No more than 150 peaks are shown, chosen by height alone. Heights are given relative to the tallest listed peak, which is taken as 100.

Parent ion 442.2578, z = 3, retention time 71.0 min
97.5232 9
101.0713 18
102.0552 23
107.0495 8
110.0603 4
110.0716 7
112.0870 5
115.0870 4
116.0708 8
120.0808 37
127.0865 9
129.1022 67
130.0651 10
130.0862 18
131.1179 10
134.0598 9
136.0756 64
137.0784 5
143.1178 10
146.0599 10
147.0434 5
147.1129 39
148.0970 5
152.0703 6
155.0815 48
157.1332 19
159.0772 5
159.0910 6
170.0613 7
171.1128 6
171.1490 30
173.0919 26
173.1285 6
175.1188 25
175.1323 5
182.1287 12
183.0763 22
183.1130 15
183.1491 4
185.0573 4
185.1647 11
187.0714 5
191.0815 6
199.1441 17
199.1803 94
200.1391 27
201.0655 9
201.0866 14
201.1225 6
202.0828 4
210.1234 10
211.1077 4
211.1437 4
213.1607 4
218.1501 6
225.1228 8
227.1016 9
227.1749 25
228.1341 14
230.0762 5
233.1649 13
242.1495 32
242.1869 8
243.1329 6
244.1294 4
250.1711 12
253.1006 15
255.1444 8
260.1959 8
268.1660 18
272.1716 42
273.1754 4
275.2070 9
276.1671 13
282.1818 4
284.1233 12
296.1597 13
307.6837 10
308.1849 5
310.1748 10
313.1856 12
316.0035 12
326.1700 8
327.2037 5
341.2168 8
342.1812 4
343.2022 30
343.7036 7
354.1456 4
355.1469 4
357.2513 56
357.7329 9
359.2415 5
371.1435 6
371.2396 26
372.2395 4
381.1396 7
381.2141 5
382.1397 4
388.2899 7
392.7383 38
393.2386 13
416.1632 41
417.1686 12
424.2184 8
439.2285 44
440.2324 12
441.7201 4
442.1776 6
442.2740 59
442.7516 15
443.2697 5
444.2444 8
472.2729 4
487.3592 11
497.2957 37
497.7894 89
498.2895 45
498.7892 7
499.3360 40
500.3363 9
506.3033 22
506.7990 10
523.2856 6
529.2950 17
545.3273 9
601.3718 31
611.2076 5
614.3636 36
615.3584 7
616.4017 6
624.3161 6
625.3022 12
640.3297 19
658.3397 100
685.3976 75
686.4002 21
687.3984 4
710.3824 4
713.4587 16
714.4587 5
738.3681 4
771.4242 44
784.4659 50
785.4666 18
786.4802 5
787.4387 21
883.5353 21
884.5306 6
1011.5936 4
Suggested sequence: EAIQVVADKVPR, near certain, 99%
Calculated mass: 1323.7510 Da
Matched intensity: 35%
Bonds covered: 10 of 11
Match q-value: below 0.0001
Precursor neutral mass: 1323.752 Da
Peak annotations:
  101.07 immonium Q
  102.06 a(1)
  112.09 immonium R-NH3
  173.09 a(2)
  175.12 y(1)
  183.08 b(2)-H2O
  201.09 b(2)
  250.17 y(4)++
  255.14 y(2)-NH3
  272.17 y(2)
  273.18 y(2) iso1
  296.16 b(3)-H2O
  307.68 y(5)++
  308.18 y(5)++ iso1
  313.19 internal AIQ
  327.20 internal QVV
  341.22 internal IQV
  343.20 y(6)++
  343.70 y(6)++ iso1
  371.24 y(3)
  372.24 y(3) iso1
  392.74 y(7)++
  393.24 y(7)++ iso1
  424.22 b(4)-H2O
  497.30 y(9)-H2O++
  497.79 y(9)-NH3++
  498.29 y(9)-NH3++ iso1
  498.79 y(9)-NH3++ iso2
  499.34 y(4)
  500.34 y(4) iso1
  506.30 y(9)++
  523.29 b(5)-H2O
  614.36 y(5)
  685.40 y(6)
  686.40 y(6) iso1
  687.40 y(6) iso2
  784.47 y(7)
  785.47 y(7) iso1
  883.54 y(8)
  884.53 y(8) iso1
  1011.59 y(9)

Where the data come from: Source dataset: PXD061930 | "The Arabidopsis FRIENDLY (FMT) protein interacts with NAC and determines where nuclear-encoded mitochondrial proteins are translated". Organism(s): Arabidopsis thaliana. Recorded for this sample: material: seedlings; time: 8 days growth, 6 h biotin labelling; medium: liquid medium; extract: streptavidin-purified biotinylated proteins, on-bead trypsin digest. Proteins were cut into peptides with trypsin. Instrument | Q Exactive Plus.